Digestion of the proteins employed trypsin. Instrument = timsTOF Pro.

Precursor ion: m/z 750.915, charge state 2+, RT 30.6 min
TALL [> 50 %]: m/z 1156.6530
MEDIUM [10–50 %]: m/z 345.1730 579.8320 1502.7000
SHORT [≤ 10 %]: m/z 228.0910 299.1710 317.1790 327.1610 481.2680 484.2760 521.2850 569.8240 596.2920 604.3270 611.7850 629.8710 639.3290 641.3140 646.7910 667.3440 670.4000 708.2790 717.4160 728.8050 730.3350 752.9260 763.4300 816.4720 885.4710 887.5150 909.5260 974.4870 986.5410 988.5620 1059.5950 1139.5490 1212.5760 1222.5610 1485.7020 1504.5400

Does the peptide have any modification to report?
Negative.

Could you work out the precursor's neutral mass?
1499.815 Da, calculated as (m/z − 1.00728) × 2.

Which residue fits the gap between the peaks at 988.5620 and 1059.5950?
gap=71.0330; residue=alanine (A); residue mass=71.0371

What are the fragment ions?
604.3270 [y5], 717.4160 [y6 +L], 816.4720 [y7 +V], 887.5150 [y8 +A], 988.5620 [y9 +T], 1059.5950 [y10 +A], 1156.6530 [y11 +P], 345.1730 [b4], 569.8240 [y11-H2O++], 327.1610 [b4-H2O], 596.2920 [b7-H2O], 667.3440 [b8-H2O], 317.1790 [a4]

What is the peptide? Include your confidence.
- GSTVPATAVLNLTEK (99%)